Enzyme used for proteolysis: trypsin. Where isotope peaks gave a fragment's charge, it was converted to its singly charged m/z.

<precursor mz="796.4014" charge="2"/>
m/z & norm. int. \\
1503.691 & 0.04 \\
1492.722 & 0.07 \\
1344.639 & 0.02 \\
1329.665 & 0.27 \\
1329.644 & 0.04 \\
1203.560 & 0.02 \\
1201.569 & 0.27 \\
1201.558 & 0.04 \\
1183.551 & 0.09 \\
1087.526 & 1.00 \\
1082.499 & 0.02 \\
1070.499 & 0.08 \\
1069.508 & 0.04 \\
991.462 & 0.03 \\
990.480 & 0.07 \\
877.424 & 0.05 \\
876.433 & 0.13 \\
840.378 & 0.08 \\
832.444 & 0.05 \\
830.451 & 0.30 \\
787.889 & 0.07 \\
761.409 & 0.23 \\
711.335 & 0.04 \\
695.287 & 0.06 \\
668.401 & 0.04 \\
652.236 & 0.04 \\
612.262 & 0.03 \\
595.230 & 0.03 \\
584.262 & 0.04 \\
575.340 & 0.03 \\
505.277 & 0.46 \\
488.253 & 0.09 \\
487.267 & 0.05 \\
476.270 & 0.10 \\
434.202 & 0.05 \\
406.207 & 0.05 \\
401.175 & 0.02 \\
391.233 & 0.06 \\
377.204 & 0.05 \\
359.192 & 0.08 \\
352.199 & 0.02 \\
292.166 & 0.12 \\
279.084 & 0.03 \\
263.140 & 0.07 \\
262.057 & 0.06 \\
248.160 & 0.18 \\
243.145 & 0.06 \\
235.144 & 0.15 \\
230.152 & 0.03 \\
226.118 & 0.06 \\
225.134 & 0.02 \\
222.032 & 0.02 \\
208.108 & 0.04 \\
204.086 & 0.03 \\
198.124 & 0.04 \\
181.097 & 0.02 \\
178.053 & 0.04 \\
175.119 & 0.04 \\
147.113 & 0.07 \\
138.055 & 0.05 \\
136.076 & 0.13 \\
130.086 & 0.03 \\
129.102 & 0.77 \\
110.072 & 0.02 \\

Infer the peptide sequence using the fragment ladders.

Precursor m/z = 796.4014, charge = 2+, neutral mass = 1590.788 Da.

In the y series, reading runs from the C-terminus and begins at water plus a proton (19.018):
y1 147.113: +128.095 = K
y2 248.160: +101.047 = T
y3 377.204: +129.044 = E
y4 476.270: +99.066 = V
y5 575.340: +99.070 = V
y ion 761.409: +186.069 = tentatively W, or A + D, or E + G, order unknown
y ion 876.433: +115.024 = maybe D
y ion 990.480: +114.047 = N
y ion 1087.526: +97.046 = P
y ion 1201.569: +114.043 = N
y ion 1329.665: +128.096 = K
y ion 1492.722: +163.057 = Y
Between the last y ion and the whole peptide (MH+): 99.07 = V

The b ladder begins at 1.007 (a proton) and is read from the N-terminus:
b2 263.140: +262.133 = tentatively V + Y, order unknown
b3 391.233: +128.093 = K
b4 505.277: +114.044 = N
b ion 1344.639: +839.362 = a gap, left open
The gap from the last b ion to the whole peptide (MH+, less water) is 229.15, which corresponds to tentatively K + T, order unknown

The steps fix VYKNPN{115.024}{186.069}VVETK, where a mass stands for residues that they leave open.

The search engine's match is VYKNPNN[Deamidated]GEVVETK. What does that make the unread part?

115.024 = N[Deamidated] (calculated 115.027)
186.069 = GE (calculated 186.064)
Peptide mass: 1590.789 Da (calculated).

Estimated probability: 99%
Fragment assignments: 129.102: y1-H2O, 130.086: y1-NH3, 136.076: Y immonium, 147.113: y1, 230.152: y2-H2O, 235.144: a2, 243.145: internal KN, 248.160: y2, 263.140: b2, 292.166: internal YK, 359.192: y3-H2O, 377.204: y3, 391.233: b3, 406.207: internal YKN, 476.270: y4, 487.267: b4-H2O, 488.253: b4-NH3, 505.277: b4, 575.340: y5, 612.262: internal PNN[Deamidated]GEV, 761.409: y7, 787.889: precursor-NH3^2, 876.433: y8, 990.480: y9, 1069.508: y10-H2O, 1070.499: y10-NH3, 1087.526: y10, 1183.551: y11-H2O, 1201.569: y11, 1329.665: y12, 1344.639: b12, 1492.722: y13